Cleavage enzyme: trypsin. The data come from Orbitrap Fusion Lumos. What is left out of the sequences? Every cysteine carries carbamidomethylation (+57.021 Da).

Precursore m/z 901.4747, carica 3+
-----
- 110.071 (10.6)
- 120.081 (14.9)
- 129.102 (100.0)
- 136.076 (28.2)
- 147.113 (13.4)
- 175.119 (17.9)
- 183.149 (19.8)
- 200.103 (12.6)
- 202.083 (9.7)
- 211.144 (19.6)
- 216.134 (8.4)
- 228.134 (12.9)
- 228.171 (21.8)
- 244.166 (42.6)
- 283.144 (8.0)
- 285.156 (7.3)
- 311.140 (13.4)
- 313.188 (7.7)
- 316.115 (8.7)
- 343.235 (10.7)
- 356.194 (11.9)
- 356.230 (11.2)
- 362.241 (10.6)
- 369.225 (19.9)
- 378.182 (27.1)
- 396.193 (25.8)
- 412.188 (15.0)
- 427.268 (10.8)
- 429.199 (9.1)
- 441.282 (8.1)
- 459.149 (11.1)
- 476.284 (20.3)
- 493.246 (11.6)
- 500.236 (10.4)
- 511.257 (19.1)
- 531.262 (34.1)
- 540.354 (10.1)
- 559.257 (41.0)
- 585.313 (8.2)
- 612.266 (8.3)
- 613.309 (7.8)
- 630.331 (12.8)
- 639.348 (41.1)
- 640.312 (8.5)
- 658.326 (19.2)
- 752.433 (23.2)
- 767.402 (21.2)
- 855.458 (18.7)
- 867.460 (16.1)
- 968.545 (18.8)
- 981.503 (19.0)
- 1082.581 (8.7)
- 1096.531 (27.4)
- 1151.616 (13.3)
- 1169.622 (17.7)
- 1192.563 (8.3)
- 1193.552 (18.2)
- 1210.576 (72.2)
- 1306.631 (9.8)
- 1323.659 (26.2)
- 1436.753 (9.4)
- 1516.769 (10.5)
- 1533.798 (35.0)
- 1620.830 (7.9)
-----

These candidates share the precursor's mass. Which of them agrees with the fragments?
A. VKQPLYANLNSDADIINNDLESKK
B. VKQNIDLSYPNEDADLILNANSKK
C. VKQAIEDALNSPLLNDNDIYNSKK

Candidate C, VKQAIEDALNSPLLNDNDIYNSKK. Count of matched b and y ions: 4 for A, 5 for B and 23 for C.

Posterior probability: 99%
What each peak is: {"129.102": "y1-H2O", "1210.576": "y10", "639.348": "y5", "1533.798": "y13", "136.076": "immonium Y", "1096.531": "y9", "1323.659": "y11", "752.433": "y6", "228.171": "b2", "767.402": "y13 2+", "476.284": "y4", "211.144": "b2-NH3", "981.503": "y8", "968.545": "b9", "855.458": "b8", "1193.552": "y10-NH3", "1169.622": "b11", "867.460": "y7", "147.113": "y1", "1151.616": "b11-H2O", "228.134": "LN internal", "200.103": "QA internal", "493.246": "YNSK internal", "356.230": "b3", "459.149": "NDND internal", "427.268": "b4", "362.241": "y3", "1516.769": "y13-NH3", "540.354": "b5", "1306.631": "y11-NH3", "202.083": "NS internal", "1436.753": "y12", "429.199": "AIED internal", "316.115": "EDA internal", "1082.581": "b10", "216.134": "SK internal", "1192.563": "y10-H2O", "585.313": "b11 2+", "441.282": "KQAI internal", "1620.830": "y14", "313.188": "QAI internal"}